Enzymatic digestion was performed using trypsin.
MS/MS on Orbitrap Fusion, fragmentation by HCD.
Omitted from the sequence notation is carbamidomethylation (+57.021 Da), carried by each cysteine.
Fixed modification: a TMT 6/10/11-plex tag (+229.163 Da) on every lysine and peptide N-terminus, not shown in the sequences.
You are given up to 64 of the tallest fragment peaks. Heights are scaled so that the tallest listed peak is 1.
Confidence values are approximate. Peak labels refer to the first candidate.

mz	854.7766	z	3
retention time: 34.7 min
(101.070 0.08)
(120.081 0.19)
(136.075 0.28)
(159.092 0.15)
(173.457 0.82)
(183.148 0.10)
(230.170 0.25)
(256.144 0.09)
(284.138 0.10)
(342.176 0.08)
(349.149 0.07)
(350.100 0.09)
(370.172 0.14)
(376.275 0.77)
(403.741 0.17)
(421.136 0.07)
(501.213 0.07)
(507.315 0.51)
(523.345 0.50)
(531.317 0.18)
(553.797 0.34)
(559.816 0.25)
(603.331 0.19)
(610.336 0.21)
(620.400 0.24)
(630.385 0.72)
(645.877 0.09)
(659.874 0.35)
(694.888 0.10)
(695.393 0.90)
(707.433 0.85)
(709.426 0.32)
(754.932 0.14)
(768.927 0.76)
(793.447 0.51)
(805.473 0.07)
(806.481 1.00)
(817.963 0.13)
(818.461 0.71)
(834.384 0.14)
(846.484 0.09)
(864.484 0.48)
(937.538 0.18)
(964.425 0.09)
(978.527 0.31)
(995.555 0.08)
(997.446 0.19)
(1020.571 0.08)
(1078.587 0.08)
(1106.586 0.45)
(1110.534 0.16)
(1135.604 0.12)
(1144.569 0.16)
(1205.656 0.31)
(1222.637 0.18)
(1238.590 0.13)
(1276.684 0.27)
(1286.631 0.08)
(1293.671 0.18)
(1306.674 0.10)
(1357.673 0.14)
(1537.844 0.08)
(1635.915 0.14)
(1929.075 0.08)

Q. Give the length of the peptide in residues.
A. A total of 19 residues.

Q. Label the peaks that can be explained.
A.
  376.275 y1+ +K
  507.315 y2+ +M
  620.400 y3+ +L
  707.433 y4+ +S
  937.538 y6+ +MV
  1286.631 y9+ +SDM(ox)
  1357.673 y10+ +A
  531.317 b3+ +GLM
  630.385 b4+ +V
  793.447 b5+ +Y
  864.484 b6+ +A
  978.527 b7+ +N
  1106.586 b8+ +Q
  1205.656 b9+ +V
  1276.684 b10+ +A
  1020.571 y7-CH4SO+
  1135.604 y8-CH4SO+
  1222.637 y9-CH4SO+
  1293.671 y10-CH4SO+
  1078.587 a8+
  342.176 int NQV
  349.149 int YAN
  350.100 int SDM(ox)
  421.136 int ASDM(ox)
  101.070 imm Q
  136.075 imm Y
  230.170 tag ion

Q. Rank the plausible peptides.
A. GLMVYANQVASDM(ox)MVSLMK [95%]; GLMVYANQVASDMM(ox)VSLMK [5%]
The site of the modification is ambiguous.

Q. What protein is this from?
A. A-kinase anchor protein 4 (AKAP4, Q5JQC9), residues 332 to 350.